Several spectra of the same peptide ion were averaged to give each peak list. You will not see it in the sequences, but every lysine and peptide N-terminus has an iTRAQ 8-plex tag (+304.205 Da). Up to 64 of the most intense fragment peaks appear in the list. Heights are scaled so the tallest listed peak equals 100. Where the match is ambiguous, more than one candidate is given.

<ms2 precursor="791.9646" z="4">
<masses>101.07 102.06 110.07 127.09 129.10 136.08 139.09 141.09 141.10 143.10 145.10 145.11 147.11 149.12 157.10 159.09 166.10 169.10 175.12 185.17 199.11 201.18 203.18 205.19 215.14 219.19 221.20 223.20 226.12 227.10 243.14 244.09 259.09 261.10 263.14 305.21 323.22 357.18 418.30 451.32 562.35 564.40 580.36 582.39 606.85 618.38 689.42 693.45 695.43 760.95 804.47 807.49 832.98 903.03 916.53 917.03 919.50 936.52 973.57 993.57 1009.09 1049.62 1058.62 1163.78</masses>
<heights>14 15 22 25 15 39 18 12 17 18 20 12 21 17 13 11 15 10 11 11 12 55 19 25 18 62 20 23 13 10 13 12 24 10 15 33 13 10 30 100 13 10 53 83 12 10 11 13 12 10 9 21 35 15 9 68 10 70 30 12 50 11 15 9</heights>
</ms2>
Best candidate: IAELKPEMSGPALAVIENLEK
Probability correct: 99%
Calculated mass: 3163.8295 Da | Matched intensity: 52% | Protein match: Protein FdhE (fdhE, P13024) | Protein's organism: Escherichia coli | Order taken from the database: A2-E3, L4-K5, P6-E7, P11-A12, I16-E17
Peak labels:
immonium E: 102.06
internal-PA-CO: 141.10
internal-PA: 169.10
internal-PE-CO: 199.11
internal-EL-CO: 215.14
internal-GPA: 226.12
internal-PE: 227.10
internal-EL: 243.14
internal-EN: 244.09
intact tag: 305.21
internal-IEN: 357.18
b1: 418.30
y1: 451.32
y2-H2O: 562.35
y2: 580.36
b5^2: 582.39
b3: 618.38
y3: 693.45
b7^2: 695.43
b8^2: 760.95
b9^2: 804.47
y4: 807.49
b10^2: 832.98
y20^3: 916.53
b12^2: 917.03
y5-NH3: 919.50
b13^2: 973.57
b14^2: 1009.09
y6: 1049.62
b15^2: 1058.62

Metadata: The sample analysed here came from Escherichia coli. The experiment used HCD for fragmentation.